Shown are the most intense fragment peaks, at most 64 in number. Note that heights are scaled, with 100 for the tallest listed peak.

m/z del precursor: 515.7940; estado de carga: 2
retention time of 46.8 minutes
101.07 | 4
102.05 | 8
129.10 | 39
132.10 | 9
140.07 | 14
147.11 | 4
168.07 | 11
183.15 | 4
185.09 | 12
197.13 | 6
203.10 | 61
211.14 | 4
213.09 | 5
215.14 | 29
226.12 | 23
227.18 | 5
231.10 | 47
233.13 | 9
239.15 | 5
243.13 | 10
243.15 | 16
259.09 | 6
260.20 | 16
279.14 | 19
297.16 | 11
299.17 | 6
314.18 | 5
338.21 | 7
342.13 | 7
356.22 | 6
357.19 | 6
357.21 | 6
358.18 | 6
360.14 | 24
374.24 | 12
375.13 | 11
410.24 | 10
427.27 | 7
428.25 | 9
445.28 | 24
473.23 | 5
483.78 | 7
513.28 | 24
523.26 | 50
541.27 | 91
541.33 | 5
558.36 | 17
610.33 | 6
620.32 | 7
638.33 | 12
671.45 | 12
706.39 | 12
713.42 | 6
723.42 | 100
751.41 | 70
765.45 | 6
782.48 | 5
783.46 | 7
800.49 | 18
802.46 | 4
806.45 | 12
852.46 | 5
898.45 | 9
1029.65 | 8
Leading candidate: TEELLANKI
How sure: confident, 99%
Also possible: none
Elemental formula: C45H79N11O16 | Theoretical neutral mass: 1029.5706 Da | Error: +2.7 ppm | Matched intensity: 32% | Cleavages seen: 7 of 8 | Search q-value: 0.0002 | Protein's organism: Homo sapiens
Ions assigned: 203.10 a2; 231.10 b2; 445.28 y4; 360.14 b3; 800.49 y7; 558.36 y5; 260.20 y2; 374.24 y3; 671.45 y6; 132.10 y1; 428.25 y4-NH3; 102.05 Imm-E; 427.27 y4-H2O; 783.46 y7-NH3; 338.21 int ELL-H2O; 342.13 b3-H2O; 356.22 int ELL; 357.21 y3-NH3; 299.17 int LAN; 213.09 b2-H2O; 314.18 int ANK; 782.48 y7-H2O; 541.33 y5-NH3; 473.23 b4
Probable co-eluting peptide: REAPSPLM(ox)I, charge 2, m/z 515.28; its peaks: 279.14 y2; 357.19 b3; 541.27 b5; 638.33 b6; 751.41 b7; 898.45 b8

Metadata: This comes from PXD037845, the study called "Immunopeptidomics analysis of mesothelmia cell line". Derived from Homo sapiens. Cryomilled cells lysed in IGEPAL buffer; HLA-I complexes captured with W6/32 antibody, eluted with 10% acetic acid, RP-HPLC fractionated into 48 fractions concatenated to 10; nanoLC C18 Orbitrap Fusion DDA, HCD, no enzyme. The peptides were not produced by a protease digestion step. Run on Orbitrap Fusion.